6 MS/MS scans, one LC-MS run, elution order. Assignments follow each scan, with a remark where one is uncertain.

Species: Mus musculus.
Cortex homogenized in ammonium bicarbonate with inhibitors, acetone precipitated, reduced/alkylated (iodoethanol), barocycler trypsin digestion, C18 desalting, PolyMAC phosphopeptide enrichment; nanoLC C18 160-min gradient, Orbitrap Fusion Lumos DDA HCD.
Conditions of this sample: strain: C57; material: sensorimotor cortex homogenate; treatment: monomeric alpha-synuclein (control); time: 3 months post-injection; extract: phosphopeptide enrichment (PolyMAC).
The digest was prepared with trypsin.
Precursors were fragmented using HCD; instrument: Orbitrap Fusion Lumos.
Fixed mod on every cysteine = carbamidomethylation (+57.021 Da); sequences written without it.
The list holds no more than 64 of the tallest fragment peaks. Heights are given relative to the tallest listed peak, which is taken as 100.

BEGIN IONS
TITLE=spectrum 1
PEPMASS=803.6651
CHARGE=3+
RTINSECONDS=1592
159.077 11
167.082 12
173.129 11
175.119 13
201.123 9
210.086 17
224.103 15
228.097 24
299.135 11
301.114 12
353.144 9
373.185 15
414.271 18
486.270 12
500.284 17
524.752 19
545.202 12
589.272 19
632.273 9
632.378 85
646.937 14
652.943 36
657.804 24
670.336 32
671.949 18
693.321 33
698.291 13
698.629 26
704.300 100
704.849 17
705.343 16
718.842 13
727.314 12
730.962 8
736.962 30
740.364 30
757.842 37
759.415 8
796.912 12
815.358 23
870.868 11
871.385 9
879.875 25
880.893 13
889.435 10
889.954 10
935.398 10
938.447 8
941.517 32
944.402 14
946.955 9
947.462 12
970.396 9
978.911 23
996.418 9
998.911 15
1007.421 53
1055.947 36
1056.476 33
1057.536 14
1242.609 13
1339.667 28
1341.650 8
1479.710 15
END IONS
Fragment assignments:
- 175.119: y(1) +R
- 524.752: y(9) 2+
- 589.272: y(10) 2+ +E
- 657.804: y(11) 2+ +H
- 693.321: y(12) 2+ +A
- 757.842: y(13) 2+ +E
- 815.358: y(14) 2+ +D
- 879.875: y(15) 2+ +E
- 944.402: y(16) 2+ +E
- 736.962: y(19) 3+ +PGS(+79.97)
- 201.123: b(2) +LS
- 870.868: y(15)-H2O 2+
- 935.398: y(16)-H2O 2+
- 978.911: y(17)-H3PO4 2+
- 1007.421: y(18)-H3PO4 2+
- 1055.947: y(19)-H3PO4 2+
- 173.129: a(2)
- 373.185: internal SRE
Likeliest peptide: LSPGS(+79.97)EEDEAHEGCSRENLGR
Confidence: 99%
Also possible: none close
Species: Mus musculus
Precursor neutral mass: 2407.973 Da

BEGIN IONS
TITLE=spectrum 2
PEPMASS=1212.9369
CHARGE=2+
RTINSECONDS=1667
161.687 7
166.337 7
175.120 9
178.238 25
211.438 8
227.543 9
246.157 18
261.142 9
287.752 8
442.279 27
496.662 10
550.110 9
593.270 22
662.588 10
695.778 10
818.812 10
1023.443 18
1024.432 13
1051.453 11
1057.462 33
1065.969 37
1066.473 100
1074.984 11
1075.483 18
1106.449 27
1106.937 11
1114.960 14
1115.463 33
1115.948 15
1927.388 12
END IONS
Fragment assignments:
- 175.120: y(1) +R
- 246.157: y(2) +A
- 442.279: y(4) +PV
- 593.270: b(5)
- 1023.443: b(9)
Likeliest peptide: RASYDSVEDS(+79.97)S(+79.97)ESENS(+79.97)PVAR
Confidence: 30%
Also possible: RASYDSVEDS(+79.97)SES(+79.97)ENS(+79.97)PVAR 30%; RASYDSVEDSS(+79.97)ES(+79.97)ENS(+79.97)PVAR 20%; RASYDSVEDS(+79.97)S(+79.97)ES(+79.97)ENSPVAR 5%
The fragments leave the site open.
Species: Mus musculus
Precursor neutral mass: 2423.859 Da

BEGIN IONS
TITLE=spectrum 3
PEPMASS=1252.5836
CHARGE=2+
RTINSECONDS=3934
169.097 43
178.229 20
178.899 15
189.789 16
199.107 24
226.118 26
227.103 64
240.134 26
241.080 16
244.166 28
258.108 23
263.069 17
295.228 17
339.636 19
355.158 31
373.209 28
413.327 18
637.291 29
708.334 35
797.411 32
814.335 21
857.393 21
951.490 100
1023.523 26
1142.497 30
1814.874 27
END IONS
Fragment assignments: none
Likeliest peptide: unidentified
Precursor neutral mass: 2503.153 Da

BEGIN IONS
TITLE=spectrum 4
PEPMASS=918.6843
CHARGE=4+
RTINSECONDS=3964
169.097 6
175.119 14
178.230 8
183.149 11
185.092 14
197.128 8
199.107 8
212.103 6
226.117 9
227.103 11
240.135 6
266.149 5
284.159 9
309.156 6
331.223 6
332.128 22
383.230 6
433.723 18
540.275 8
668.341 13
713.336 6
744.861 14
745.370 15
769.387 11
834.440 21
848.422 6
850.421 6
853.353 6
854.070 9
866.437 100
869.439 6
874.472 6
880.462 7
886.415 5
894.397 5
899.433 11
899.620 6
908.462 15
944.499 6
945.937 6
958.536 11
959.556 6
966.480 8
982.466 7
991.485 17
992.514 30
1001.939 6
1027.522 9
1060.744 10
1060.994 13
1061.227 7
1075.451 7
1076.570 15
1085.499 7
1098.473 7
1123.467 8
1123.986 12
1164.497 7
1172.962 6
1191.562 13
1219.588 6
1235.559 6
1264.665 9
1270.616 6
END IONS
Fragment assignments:
- 175.119: y(1) +R
- 540.275: y(4) +TYT
- 668.341: y(5) +Q
- 769.387: y(6) +T
- 866.437: y(7) +P
- 433.723: y(7) 2+
- 1076.570: y(9) +PI
- 992.514: y(17) 2+
- 848.422: y(7)-H2O
- 1270.616: y(22)-H3PO4 2+
- 197.128: b(2)-H2O
- 284.159: b(3)-H2O
- 383.230: b(4)-H2O
Likeliest peptide: ITSVSTGNLCTEEQS(+79.97)PPPRPEAYPIPTQTYTR picked at isotope +1
Confidence: 55%
Also possible: IT(+79.97)SVSTGNLCTEEQSPPPRPEAYPIPTQTYTR picked at isotope +1 10%; ITSVSTGNLCT(+79.97)EEQSPPPRPEAYPIPTQTYTR picked at isotope +1 5%; ITSVSTGN(+0.98)LCTEEQS(+79.97)PPPRPEAYPIPTQTYTR 5%
Precursor neutral mass: 3670.708 Da (M+1 peak)

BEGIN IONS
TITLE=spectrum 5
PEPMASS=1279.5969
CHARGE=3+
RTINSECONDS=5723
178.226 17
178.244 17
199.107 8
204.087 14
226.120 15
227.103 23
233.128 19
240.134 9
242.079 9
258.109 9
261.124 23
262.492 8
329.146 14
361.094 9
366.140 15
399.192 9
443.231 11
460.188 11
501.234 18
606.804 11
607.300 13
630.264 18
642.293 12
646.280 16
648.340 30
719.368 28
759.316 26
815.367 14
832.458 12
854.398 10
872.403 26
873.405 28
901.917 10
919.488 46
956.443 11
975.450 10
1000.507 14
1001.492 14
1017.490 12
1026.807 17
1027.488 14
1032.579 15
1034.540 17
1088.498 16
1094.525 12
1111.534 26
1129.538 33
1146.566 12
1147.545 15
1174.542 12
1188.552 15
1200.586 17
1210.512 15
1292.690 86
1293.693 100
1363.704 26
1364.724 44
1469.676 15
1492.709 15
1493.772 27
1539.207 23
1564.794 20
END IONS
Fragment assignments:
- 648.340: y(5)
- 719.368: y(6) +A
- 832.458: y(7) +I
- 919.488: y(8) +S
- 1032.579: y(9) +I
- 1292.690: y(11) +PY
- 1363.704: y(12) +A
- 501.234: b(5)-H3PO4
- 630.264: b(6)-H3PO4
- 759.316: b(7)-H3PO4
- 872.403: b(8)-H3PO4
- 1000.507: b(9)-H3PO4
- 1129.538: b(10)-H3PO4
- 329.146: internal AQE
- 460.188: internal IACD
- 646.280: internal PESFNA
- 873.405: b(8)-H3PO4 iso1
- 1293.693: y(11) iso1
Likeliest peptide: T(+79.97)SDSKEEIKEPESFNAAAQEAEAPYISIACDLIK picked at isotope +2
Confidence: 45%
Also possible: TSDS(+79.97)KEEIKEPESFNAAAQEAEAPYISIACDLIK picked at isotope +2 25%; TS(+79.97)DSKEEIKEPESFNAAAQEAEAPYISIACDLIK picked at isotope +2 15%
The fragments leave the site open.
Species: Mus musculus
Precursor neutral mass: 3835.769 Da (M+2 peak)

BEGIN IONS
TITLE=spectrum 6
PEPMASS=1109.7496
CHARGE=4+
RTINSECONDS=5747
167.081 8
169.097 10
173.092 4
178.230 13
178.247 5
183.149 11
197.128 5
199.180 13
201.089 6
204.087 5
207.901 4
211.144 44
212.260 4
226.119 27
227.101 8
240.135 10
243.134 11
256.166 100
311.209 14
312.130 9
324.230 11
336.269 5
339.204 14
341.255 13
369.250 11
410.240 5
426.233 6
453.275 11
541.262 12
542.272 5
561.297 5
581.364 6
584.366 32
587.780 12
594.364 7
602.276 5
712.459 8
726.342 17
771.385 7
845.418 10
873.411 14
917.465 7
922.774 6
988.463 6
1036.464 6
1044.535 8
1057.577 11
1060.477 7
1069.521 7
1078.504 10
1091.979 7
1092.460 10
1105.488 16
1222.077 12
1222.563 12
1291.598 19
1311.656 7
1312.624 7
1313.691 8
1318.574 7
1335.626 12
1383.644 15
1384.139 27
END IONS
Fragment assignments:
- 584.366: y(5)
- 712.459: y(6) +K
- 1057.577: y(9) +ESE
- 256.166: b(3) +AAL
- 369.250: b(4) +I
- 594.364: b(7) +PAG
- 243.134: y(2)-H2O
- 1222.077: y(22)-H3PO4 2+
- 1383.644: y(25)-H3PO4 2+
- 341.255: a(4)
- 226.119: internal PAG
- 324.230: internal LIP
- 339.204: internal IPAG
- 426.233: internal PAGLS
- 541.262: internal PAGLSD
- 1384.139: y(25)-H3PO4 2+ iso1
Likeliest peptide: AALIPAGLSDGQFYS(+79.97)PPESEAGS(+79.97)EEEAEEKQESEKPLLEL picked at isotope +1
Confidence: 20%
Also possible: AALIPAGLS(+79.97)DGQFYSPPESEAGS(+79.97)EEEAEEKQESEKPLLEL picked at isotope +1 15%; AALIPAGLSDGQFYS(+79.97)PPES(+79.97)EAGSEEEAEEKQESEKPLLEL picked at isotope +1 10%; AALIPAGLS(+79.97)DGQFYSPPES(+79.97)EAGSEEEAEEKQESEKPLLEL picked at isotope +1 5%
The fragments leave the site open.
Precursor neutral mass: 4434.969 Da (M+1 peak)